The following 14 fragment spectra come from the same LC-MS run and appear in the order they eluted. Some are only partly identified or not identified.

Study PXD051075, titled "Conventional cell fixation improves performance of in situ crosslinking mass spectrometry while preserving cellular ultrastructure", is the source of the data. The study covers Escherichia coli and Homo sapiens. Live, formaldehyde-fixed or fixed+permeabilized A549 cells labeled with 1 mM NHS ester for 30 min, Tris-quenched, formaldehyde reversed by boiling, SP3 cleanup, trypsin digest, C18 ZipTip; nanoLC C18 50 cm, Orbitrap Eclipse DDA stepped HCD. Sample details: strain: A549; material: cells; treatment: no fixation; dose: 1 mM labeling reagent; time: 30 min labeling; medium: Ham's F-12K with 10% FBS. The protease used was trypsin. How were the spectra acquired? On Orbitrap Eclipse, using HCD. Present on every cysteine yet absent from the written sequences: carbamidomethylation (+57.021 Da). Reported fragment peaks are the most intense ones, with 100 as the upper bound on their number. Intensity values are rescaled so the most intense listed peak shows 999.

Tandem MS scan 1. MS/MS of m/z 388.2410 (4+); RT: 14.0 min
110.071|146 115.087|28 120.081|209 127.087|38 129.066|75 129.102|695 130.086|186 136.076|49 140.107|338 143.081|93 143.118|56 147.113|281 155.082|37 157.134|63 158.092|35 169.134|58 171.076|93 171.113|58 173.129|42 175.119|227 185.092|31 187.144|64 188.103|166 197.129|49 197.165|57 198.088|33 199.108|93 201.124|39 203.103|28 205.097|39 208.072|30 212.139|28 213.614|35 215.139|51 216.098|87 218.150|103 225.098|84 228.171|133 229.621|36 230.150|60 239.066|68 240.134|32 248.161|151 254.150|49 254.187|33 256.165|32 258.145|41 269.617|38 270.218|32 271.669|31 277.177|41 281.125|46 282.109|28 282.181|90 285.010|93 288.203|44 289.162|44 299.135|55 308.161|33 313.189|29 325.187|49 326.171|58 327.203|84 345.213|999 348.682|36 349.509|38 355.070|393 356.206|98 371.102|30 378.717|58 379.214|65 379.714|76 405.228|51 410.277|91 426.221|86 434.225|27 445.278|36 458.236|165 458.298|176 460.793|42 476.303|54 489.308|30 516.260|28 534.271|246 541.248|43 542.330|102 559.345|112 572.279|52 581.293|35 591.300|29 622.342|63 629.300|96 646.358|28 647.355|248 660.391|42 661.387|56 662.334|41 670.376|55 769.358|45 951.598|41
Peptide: K[+56.0262]AGGTKPK[+56.0262]KPVGAAK, 20%; or K[+56.0262]AGGTKPKK[+56.0262]PVGAAK, 15%
Peak identities, assuming the first:
- y1, 147.11
- y2, 218.15
- y5, 445.28
- y6, 542.33
- y6(2+), 271.67
- y9, 951.60
- y9(2+), 476.30
- b2, 256.17
- b3, 313.19
- y1-18, 129.10
- y1-17, 130.09
- y2-17, 201.12
- y7-17(2+), 327.20
- a1, 157.13
- a2, 228.17

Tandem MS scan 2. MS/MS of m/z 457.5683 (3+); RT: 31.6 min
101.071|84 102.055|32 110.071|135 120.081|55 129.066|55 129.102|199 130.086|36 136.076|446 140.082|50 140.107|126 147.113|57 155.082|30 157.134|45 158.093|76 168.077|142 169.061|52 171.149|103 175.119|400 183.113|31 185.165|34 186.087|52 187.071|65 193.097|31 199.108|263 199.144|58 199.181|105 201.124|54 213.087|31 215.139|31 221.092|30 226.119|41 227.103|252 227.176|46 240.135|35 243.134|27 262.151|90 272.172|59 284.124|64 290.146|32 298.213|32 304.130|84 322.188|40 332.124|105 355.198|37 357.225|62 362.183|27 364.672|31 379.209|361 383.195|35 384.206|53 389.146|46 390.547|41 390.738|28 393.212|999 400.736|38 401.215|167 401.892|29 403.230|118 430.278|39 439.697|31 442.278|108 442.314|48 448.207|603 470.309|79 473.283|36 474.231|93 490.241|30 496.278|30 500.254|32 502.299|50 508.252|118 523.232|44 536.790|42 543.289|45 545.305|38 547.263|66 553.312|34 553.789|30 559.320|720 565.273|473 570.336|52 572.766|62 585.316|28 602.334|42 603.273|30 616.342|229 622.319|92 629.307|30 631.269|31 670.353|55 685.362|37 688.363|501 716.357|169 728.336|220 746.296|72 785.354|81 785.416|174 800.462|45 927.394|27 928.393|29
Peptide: ILVGNKN[+0.9840]DDPER, 80%
Peak identities:
- y1, 175.12
- y3, 401.22
- y5, 631.27
- y6, 746.30
- y9(2+), 523.23
- y10(2+), 572.77
- y11(2+), 629.31
- b2, 227.18
- y1-17, 158.09
- a2, 199.18
- imm E, 102.06

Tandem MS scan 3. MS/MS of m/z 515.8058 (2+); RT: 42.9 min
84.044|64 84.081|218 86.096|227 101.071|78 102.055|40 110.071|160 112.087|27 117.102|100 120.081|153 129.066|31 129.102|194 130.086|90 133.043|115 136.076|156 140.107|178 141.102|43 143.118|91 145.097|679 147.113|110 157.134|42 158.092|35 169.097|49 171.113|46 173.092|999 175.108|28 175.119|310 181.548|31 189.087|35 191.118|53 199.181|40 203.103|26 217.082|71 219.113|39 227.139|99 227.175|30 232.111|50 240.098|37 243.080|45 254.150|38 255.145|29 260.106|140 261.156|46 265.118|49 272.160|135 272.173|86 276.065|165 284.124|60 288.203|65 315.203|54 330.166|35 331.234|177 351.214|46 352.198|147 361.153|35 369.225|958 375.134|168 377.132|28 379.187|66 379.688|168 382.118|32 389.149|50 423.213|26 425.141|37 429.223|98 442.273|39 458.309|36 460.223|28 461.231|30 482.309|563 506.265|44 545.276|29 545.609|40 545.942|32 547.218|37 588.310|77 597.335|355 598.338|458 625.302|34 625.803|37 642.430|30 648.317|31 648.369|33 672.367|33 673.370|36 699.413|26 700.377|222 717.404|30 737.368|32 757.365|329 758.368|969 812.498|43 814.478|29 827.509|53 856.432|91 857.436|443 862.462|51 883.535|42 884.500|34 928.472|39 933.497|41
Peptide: FAIRPDK[+56.0262]K, 40%
Peak identities:
- y1, 147.11
- y2, 331.23
- y4(2+), 272.16
- y5, 699.41
- y6, 812.50
- y7, 883.54
- y7(2+), 442.27
- b2, 219.11
- b6, 700.38
- b7, 884.50
- y1-18, 129.10
- y1-17, 130.09
- a2, 191.12
- imm K-17, 84.08
- imm L/I, 86.10
- imm R-17, 112.09
- imm F, 120.08

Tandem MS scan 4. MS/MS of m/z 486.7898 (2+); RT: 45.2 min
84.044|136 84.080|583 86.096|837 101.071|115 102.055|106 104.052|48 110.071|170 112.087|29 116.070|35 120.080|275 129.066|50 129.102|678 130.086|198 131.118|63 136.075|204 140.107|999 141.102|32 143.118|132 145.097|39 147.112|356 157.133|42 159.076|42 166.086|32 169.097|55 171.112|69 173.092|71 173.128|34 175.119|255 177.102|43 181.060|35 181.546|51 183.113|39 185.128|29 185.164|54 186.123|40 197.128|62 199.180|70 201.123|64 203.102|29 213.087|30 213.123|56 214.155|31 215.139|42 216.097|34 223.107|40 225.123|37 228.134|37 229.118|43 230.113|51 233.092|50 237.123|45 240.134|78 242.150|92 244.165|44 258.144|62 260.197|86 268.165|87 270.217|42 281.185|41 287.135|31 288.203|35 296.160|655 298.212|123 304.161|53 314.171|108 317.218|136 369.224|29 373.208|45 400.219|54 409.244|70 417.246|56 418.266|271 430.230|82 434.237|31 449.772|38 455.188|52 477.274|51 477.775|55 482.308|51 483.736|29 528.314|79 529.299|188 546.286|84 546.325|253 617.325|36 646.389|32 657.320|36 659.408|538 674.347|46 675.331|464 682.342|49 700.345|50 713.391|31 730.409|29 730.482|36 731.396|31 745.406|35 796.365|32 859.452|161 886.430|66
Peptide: EK[+56.0262]IQTGLK, 90%
Peak identities:
- y1, 147.11
- y2, 260.20
- y3, 317.22
- y4, 418.27
- y5, 546.33
- y6, 659.41
- b2, 314.17
- y1-18, 129.10
- y1-17, 130.09
- y4-17(2+), 201.12
- y5-18, 528.31
- y5-17, 529.30
- b2-18, 296.16
- b3-18, 409.24
- a1, 102.06
- internal-QTG, 287.14
- internal-IQTG, 400.22
- imm E-18, 84.04
- imm K-17, 84.08
- imm L/I, 86.10
- imm Q, 101.07

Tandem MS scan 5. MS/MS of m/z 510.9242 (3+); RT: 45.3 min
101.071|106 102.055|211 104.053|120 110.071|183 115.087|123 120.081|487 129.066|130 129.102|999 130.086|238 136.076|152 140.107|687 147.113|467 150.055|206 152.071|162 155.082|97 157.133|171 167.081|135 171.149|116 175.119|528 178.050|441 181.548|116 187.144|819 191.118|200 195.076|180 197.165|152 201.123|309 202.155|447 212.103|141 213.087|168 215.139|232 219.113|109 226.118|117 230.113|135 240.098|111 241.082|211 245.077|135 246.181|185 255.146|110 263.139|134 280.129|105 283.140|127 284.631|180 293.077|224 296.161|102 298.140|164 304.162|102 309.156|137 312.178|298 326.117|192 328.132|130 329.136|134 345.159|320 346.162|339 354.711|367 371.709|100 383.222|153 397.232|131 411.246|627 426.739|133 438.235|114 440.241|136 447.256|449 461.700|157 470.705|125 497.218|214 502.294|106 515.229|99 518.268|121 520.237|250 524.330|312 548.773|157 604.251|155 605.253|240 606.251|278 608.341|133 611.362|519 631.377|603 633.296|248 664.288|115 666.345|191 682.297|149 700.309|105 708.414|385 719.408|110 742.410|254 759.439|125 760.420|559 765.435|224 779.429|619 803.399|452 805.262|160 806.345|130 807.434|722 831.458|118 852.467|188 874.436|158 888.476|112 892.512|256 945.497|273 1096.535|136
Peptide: MGPGATAGGAEK[+56.0262]SNVK, 90%
Peak identities:
- y1, 147.11
- y2, 246.18
- y4, 447.26
- y5, 631.38
- y6, 760.42
- y7, 831.46
- y8, 888.48
- y9, 945.50
- b6, 515.23
- b9, 700.31
- y1-18, 129.10
- y1-17, 130.09
- y6-18, 742.41
- y6-18(2+), 371.71
- b6-18, 497.22
- b9-18, 682.30
- imm E, 102.06
- imm M, 104.05

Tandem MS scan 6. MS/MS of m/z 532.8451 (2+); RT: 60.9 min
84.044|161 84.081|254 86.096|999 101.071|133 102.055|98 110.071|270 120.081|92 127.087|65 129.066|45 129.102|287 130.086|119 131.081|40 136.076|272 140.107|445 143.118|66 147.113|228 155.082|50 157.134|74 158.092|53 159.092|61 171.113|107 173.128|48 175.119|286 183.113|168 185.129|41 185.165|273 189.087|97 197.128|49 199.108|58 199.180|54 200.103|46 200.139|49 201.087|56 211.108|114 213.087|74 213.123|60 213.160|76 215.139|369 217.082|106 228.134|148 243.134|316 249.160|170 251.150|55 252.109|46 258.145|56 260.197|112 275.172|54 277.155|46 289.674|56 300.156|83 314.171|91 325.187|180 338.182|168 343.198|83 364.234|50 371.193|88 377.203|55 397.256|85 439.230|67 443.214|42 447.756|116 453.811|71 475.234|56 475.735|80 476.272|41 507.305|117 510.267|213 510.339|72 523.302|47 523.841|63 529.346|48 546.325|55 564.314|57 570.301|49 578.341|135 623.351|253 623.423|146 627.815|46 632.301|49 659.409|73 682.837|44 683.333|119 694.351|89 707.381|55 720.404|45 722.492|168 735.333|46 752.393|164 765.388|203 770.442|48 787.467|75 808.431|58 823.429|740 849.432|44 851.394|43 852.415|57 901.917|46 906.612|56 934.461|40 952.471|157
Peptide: GTK[+56.0262]VILHLK, 75%
Peak identities:
- y1, 147.11
- y2, 260.20
- y3, 397.26
- y4, 510.34
- y5, 623.42
- y6, 722.49
- y7, 906.61
- y7(2+), 453.81
- b3, 343.20
- y1-18, 129.10
- y1-17, 130.09
- b3-18, 325.19
- b4-17(2+), 213.12
- a2, 131.08
- prec-18(2+), 523.84
- internal-ILH, 364.23
- imm K-17, 84.08
- imm L/I, 86.10
- imm H, 110.07

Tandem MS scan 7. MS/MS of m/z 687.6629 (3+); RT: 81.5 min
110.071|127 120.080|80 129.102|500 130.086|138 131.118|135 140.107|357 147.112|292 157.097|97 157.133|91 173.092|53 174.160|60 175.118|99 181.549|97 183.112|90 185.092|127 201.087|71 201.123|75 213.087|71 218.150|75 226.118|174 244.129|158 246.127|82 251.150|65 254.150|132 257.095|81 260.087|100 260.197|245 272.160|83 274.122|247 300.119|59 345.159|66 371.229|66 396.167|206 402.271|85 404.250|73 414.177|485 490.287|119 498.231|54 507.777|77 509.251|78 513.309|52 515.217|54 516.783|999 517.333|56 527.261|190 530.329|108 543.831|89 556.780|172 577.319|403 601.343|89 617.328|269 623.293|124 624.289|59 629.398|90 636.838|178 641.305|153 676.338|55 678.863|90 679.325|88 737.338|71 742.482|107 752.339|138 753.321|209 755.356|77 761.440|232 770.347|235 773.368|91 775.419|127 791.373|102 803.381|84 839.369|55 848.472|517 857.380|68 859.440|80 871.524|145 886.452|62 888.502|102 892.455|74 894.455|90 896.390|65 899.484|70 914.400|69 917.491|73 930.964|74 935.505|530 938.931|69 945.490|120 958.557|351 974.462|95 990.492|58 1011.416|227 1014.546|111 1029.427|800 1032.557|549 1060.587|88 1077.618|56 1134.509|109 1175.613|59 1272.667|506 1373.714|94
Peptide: EFHLNESGDPSSK[+56.0262]STEIK, 90%
Peak identities:
- y1, 147.11
- y2, 260.20
- y4, 490.29
- y5, 577.32
- y6, 761.44
- y7, 848.47
- y8, 935.51
- y9, 1032.56
- y9(2+), 516.78
- b3, 414.18
- b4, 527.26
- b5, 641.31
- b6, 770.35
- b7, 857.38
- b8, 914.40
- b9, 1029.43
- b9(2+), 515.22
- y1-18, 129.10
- y1-17, 130.09
- y3-18, 371.23
- y8-18, 917.49
- y9-18, 1014.55
- y9-18(2+), 507.78
- b3-18, 396.17
- b4-18, 509.25
- b5-18, 623.29
- b6-18, 752.34
- b6-17, 753.32
- b7-18, 839.37
- b8-18, 896.39
- b9-18, 1011.42
- internal-PS-28, 157.10
- internal-PS, 185.09
- internal-DP, 213.09
- internal-HL, 251.15
- internal-SK[+56.0262]-18, 254.15
- internal-SGD, 260.09
- internal-SK[+56.0262], 272.16
- internal-DPS, 300.12
- imm H, 110.07
- imm F, 120.08

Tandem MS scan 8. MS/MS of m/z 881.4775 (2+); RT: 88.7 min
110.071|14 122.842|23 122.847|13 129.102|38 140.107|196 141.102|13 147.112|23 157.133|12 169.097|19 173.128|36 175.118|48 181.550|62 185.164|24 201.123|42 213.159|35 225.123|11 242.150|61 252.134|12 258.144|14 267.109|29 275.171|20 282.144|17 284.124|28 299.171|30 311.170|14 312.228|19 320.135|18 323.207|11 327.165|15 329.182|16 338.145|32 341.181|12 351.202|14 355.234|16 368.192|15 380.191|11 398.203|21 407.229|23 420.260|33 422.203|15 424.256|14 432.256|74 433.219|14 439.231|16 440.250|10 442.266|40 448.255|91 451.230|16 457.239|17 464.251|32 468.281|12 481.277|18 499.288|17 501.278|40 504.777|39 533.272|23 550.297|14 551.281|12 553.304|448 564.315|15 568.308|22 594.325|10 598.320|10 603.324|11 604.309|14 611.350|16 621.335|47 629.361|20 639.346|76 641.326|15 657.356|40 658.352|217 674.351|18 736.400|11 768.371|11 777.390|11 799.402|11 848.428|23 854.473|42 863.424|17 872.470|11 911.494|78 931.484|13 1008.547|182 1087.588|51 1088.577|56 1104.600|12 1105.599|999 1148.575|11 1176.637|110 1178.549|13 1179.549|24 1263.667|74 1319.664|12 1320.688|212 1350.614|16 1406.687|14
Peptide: SLGK[+56.0262]GSAPPGPVPEGSIR, 90%
Peak identities:
- y1, 175.12
- y4, 432.26
- y6, 658.35
- y8, 854.47
- y9, 911.49
- y10, 1008.55
- y10(2+), 504.78
- y11, 1105.60
- y11(2+), 553.30
- y12, 1176.64
- y13, 1263.67
- y14, 1320.69
- b2, 201.12
- b3, 258.14
- b4, 442.27
- b5, 499.29
- b7, 657.36
- b12, 1104.60
- y6-17, 641.33
- y11-17, 1088.58
- b4-18, 424.26
- b5-18, 481.28
- b6-18, 568.31
- b7-18, 639.35
- b8-18, 736.40
- a2, 173.13
- a7, 629.36
- prec-18(2+), 872.47
- internal-AP-28, 141.10
- internal-AP, 169.10
- internal-GK[+56.0262], 242.15
- internal-PPG, 252.13
- internal-PEG, 284.12
- internal-GK[+56.0262]G, 299.17
- internal-K[+56.0262]GS-18, 311.17
- internal-K[+56.0262]GS, 329.18
- internal-PGPV, 351.20
- internal-LGK[+56.0262], 355.23
- internal-PPGPV, 448.26

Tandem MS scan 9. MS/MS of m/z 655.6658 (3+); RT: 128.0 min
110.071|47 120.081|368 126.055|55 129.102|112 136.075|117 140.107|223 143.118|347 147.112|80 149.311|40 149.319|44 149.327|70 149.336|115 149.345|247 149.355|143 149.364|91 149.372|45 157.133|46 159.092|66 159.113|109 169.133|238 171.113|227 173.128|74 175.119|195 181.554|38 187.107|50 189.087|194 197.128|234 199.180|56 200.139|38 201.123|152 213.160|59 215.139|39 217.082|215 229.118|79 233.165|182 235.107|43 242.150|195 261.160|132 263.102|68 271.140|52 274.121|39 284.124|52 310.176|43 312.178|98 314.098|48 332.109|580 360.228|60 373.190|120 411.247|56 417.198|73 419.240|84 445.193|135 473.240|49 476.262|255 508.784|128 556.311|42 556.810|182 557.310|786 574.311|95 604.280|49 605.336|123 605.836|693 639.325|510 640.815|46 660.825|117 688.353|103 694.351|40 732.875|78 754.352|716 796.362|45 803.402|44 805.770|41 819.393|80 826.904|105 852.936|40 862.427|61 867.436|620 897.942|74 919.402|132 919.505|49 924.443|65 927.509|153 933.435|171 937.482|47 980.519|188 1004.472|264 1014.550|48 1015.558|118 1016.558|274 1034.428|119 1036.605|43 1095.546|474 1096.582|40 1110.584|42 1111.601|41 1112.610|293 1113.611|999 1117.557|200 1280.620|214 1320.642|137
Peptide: GIAAGMK[+56.0262]YLANMNYVHR, 90%
Peak identities:
- y1, 175.12
- y2, 312.18
- y3, 411.25
- y4, 574.31
- y5, 688.35
- y6, 819.39
- y7, 933.44
- y8, 1004.47
- y9, 1117.56
- y10, 1280.62
- y10(2+), 640.82
- y11(2+), 732.88
- y13(2+), 826.90
- y14(2+), 862.43
- y15(2+), 897.94
- b2, 171.11
- b3, 242.15
- b12(2+), 639.33
- b10-18, 1014.55
- a2, 143.12
- internal-GMK[+56.0262], 373.19
- imm H, 110.07
- imm Y, 136.08

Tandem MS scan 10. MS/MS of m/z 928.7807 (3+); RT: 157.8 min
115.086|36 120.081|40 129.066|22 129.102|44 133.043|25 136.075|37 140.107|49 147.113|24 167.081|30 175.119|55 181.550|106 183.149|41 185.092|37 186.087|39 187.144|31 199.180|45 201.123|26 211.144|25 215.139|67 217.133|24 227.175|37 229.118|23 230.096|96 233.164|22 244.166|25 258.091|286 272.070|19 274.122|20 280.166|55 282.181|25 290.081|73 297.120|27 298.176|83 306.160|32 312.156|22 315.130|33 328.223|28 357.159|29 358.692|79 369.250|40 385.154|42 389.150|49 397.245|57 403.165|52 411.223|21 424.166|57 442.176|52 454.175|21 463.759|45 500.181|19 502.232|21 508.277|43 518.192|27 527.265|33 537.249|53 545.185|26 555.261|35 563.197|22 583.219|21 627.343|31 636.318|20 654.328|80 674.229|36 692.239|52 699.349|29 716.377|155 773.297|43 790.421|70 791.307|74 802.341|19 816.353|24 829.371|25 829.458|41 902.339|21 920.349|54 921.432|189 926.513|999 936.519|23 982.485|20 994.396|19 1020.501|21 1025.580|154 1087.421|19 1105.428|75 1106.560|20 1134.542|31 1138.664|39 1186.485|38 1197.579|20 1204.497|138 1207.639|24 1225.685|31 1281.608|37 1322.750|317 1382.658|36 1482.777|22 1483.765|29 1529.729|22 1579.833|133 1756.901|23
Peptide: ECICEVEGQVPCPSLVPLPK[+56.0262]EMR isolated at M+1, 90%
Peak identities:
- y1, 175.12
- y2, 306.16
- y5, 716.38
- y5(2+), 358.69
- y6, 829.46
- y7, 926.51
- y7(2+), 463.76
- y8, 1025.58
- y9, 1138.66
- y11, 1322.75
- y12, 1482.78
- y13, 1579.83
- y13(2+), 790.42
- b2, 290.08
- b3, 403.17
- b4, 563.20
- b5, 692.24
- b6, 791.31
- b7, 920.35
- b9, 1105.43
- b10, 1204.50
- y5-17, 699.35
- b2-18, 272.07
- b3-18, 385.15
- b4-18, 545.19
- b5-18, 674.23
- b6-18, 773.30
- b7-18, 902.34
- b9-18, 1087.42
- b10-18, 1186.49
- internal-PS-18, 167.08
- internal-PL-28, 183.15
- internal-PS, 185.09
- internal-GQ, 186.09
- internal-SL, 201.12
- internal-PL, 211.14
- internal-EV, 229.12
- internal-PC-28, 230.10
- internal-PC, 258.09
- internal-CI, 274.12
- internal-PSL-18, 280.17
- internal-PK[+56.0262], 282.18
- internal-EGQ-18, 297.12
- internal-PSL, 298.18
- internal-EGQ, 315.13
- internal-VPC, 357.16
- internal-CEV, 389.15
- internal-PSLV, 397.25
- internal-PK[+56.0262]E, 411.22
- internal-PCPS, 442.18
- internal-ICEV, 502.23
- internal-CEVE, 518.19
- internal-PCPSL, 555.26
- internal-PCPSLV, 654.33
- imm C(cam), 133.04

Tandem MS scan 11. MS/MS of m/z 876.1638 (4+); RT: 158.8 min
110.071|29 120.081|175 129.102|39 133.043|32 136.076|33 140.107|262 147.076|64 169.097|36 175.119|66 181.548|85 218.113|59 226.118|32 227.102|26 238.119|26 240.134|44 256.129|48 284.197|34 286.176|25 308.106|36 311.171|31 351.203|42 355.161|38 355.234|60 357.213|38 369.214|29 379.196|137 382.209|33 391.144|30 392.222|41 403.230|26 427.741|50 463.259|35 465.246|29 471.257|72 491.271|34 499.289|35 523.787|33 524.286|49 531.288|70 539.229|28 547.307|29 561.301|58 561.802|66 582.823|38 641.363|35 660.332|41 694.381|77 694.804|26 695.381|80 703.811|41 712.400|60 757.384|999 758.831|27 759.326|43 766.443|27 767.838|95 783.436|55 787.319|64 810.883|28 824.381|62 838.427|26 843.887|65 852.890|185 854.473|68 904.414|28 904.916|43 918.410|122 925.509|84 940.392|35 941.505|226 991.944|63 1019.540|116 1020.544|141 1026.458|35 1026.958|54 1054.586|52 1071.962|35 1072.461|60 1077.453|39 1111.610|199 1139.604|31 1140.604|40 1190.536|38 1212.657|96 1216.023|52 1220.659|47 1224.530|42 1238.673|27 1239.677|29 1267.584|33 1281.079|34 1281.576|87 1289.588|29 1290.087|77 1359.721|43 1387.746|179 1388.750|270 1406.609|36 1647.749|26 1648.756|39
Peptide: EGSTHNWQHITDQIGMFCFTGLK[+56.0262]PEQVER, 90%
Peak identities:
- y1, 175.12
- y3, 403.23
- y4, 531.29
- y5, 660.33
- y6, 757.38
- y6(2+), 379.20
- y7, 941.51
- y7(2+), 471.26
- y8, 1054.59
- y9, 1111.61
- y10, 1212.66
- y11, 1359.72
- b8, 940.39
- b9, 1077.45
- b9(2+), 539.23
- b10, 1190.54
- b12, 1406.61
- b12(2+), 703.81
- b13(2+), 767.84
- b14, 1647.75
- b14(2+), 824.38
- b15(2+), 852.89
- b16(2+), 918.41
- b17(2+), 991.94
- b18(2+), 1071.96
- b21(2+), 1224.53
- b22(2+), 1281.08
- y9-18(2+), 547.31
- b12-18(2+), 694.80
- b13-18(2+), 758.83
- b13-17(2+), 759.33
- b15-18(2+), 843.89
- b21-17(2+), 1216.02
- internal-PE, 227.10
- internal-FC, 308.11
- internal-PEQ, 355.16
- internal-GLK[+56.0262], 355.23
- imm H, 110.07
- imm F, 120.08
- imm C(cam), 133.04
- b18(2+) isotope, 1072.46
- b22(2+) isotope, 1281.58
- b14 isotope, 1648.76

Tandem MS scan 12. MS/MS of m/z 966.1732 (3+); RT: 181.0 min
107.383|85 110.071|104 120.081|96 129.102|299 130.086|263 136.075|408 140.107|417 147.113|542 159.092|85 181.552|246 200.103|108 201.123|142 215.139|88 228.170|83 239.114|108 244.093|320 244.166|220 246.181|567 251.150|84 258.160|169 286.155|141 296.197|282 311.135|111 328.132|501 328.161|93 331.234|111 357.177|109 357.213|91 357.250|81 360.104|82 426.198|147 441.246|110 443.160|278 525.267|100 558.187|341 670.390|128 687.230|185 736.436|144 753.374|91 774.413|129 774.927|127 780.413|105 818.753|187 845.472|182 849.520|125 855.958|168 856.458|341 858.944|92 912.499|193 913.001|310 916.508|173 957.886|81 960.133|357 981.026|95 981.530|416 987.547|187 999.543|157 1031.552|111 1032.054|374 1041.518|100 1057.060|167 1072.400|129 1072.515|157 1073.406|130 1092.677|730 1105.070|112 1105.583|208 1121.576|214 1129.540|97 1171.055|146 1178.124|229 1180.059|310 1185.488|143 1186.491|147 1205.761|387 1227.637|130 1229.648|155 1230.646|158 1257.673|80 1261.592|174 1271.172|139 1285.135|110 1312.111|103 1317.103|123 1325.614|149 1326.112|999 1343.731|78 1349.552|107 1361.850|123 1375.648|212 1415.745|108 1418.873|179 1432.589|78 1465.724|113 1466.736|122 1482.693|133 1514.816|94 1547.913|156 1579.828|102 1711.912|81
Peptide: QAQILASEAEK[+56.0262]AEQINQAAGEASAVLAK isolated at M+1, 40%
Peak identities:
- y1, 147.11
- y3, 331.23
- y9, 845.47
- y10, 916.51
- y11, 987.55
- y13, 1229.65
- b2, 200.10
- b3, 328.16
- b4, 441.25
- b10, 1041.52
- y1-18, 129.10
- y1-17, 130.09
- y2-17, 201.12
- b3-17, 311.14
- y13 isotope, 1230.65

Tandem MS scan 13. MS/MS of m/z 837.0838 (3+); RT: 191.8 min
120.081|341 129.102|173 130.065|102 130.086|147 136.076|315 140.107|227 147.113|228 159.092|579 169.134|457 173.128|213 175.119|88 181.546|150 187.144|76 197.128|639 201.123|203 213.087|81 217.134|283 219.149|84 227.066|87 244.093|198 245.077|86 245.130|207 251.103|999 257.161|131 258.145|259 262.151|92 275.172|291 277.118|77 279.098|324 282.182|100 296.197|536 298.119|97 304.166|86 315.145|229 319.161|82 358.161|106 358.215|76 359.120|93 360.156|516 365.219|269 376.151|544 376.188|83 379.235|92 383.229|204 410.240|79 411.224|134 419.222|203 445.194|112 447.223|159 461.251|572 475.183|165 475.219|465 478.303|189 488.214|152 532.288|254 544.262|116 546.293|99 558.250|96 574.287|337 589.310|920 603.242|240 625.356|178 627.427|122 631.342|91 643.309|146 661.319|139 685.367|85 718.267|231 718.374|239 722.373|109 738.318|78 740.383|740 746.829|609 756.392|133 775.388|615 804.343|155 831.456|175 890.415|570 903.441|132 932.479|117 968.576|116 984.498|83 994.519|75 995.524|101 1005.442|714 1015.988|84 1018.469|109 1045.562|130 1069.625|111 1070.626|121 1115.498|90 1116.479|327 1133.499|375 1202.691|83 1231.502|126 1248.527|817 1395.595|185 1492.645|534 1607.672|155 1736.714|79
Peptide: VFGAPNVVEDEIDQYLSK[+56.0262]QDGK isolated at M+2, 40%
Peak identities:
- y1, 147.11
- y3, 319.16
- y4, 447.22
- y5, 631.34
- y6, 718.37
- y7, 831.46
- y8, 994.52
- b3, 304.17
- b7, 685.37
- y1-18, 129.10
- y1-17, 130.09
- a2, 219.15
- imm F, 120.08
- imm Y, 136.08
- y8 isotope, 995.52

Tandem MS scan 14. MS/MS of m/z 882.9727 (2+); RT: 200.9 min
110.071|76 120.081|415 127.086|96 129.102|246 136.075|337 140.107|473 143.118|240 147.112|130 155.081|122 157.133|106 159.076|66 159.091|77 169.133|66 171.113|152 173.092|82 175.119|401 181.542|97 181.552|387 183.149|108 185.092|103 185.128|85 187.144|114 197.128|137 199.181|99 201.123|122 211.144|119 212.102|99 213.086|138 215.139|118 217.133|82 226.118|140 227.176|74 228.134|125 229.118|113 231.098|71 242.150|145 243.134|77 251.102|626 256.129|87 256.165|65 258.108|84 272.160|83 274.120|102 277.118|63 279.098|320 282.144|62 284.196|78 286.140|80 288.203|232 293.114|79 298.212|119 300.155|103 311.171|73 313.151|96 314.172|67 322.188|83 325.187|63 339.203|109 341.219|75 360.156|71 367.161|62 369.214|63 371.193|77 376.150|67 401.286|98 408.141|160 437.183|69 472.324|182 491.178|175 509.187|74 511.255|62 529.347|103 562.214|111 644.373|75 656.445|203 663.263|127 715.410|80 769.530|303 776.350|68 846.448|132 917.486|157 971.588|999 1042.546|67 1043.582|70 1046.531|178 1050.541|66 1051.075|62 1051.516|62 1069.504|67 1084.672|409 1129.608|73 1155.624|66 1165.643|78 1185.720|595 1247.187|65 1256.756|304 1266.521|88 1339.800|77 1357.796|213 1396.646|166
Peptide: DYETATLSDIK[+56.0262]ALIR, 90%
Peak identities:
- y1, 175.12
- y2, 288.20
- y3, 401.29
- y4, 472.32
- y5, 656.45
- y6, 769.53
- y8, 971.59
- y9, 1084.67
- y10, 1185.72
- y11, 1256.76
- y12, 1357.80
- b2, 279.10
- b3, 408.14
- b4, 509.19
- y12-18, 1339.80
- b4-18, 491.18
- b5-18, 562.21
- b6-18, 663.26
- b7-18, 776.35
- a2, 251.10
- internal-TA-18, 155.08
- internal-AL-28, 157.13
- internal-TA, 173.09
- internal-AL, 185.13
- internal-TL-28, 187.14
- internal-TL-18, 197.13
- internal-LI-28, 199.18
- internal-LS, 201.12
- internal-ET-18, 213.09
- internal-TL, 215.14
- internal-LI, 227.18
- internal-DI, 229.12
- internal-ET, 231.10
- internal-K[+56.0262]A, 256.17
- internal-YE, 293.11
- internal-IK[+56.0262], 298.21
- imm Y, 136.08